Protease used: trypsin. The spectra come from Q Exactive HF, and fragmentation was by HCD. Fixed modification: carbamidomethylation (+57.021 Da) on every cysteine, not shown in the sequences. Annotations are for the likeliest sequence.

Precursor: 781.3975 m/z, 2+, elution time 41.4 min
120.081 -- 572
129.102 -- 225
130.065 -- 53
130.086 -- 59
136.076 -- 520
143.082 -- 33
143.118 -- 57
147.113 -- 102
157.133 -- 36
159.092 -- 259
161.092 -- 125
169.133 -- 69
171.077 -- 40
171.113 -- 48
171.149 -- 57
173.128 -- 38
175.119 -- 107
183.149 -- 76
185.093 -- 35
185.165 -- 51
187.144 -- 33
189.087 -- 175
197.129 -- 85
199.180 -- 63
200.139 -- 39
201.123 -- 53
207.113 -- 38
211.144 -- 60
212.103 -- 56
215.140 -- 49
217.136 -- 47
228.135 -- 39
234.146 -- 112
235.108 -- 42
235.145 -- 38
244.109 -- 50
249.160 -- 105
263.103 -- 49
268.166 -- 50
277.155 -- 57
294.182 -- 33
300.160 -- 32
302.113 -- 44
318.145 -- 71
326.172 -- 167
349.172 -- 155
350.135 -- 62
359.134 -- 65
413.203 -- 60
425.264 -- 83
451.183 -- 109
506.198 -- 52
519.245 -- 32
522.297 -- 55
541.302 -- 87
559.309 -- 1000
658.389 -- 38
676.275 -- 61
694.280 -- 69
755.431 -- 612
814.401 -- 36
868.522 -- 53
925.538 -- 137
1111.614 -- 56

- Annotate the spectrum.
  120.081 immonium F, 129.102 y1-H2O, 130.086 y1-NH3, 143.118 internal-GI-CO, 147.113 y1, 159.092 immonium W, 161.092 a2, 169.133 internal-PV-CO, 171.077 b2-H2O, 171.113 internal-GI, 183.149 internal-IP-CO, 189.087 b2, 197.129 internal-PV, 207.113 internal-SF-CO, 211.144 internal-IP, 234.146 y2, 235.108 internal-SF, 244.109 internal-WG, 263.103 internal-FD, 268.166 internal-GIP, 294.182 internal-PVP, 302.113 internal-DW, 318.145 b3-H2O, 326.172 internal-PID, 349.172 y3, 350.135 internal-SFD, 359.134 internal-DWG, 413.203 internal-PIDS, 451.183 b4, 541.302 y5-H2O, 559.309 y5, 676.275 b6-H2O, 694.280 b6, 755.431 y7, 868.522 y8, 925.538 y9, 1111.614 y10

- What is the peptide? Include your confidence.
  TSFDWGIPVPIDSK
Certainty: firm

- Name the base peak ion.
  At m/z 559.309 the ion is y5, which denotes the last 5 residues (PIDSK), charge 1+.

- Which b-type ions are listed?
  b2, b4 and b6.

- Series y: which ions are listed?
  y1, y2, y3, y5, y7, y8, y9 and y10.

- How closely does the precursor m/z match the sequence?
  From the calculated m/z, 781.3985, an error of -1.3 ppm follows.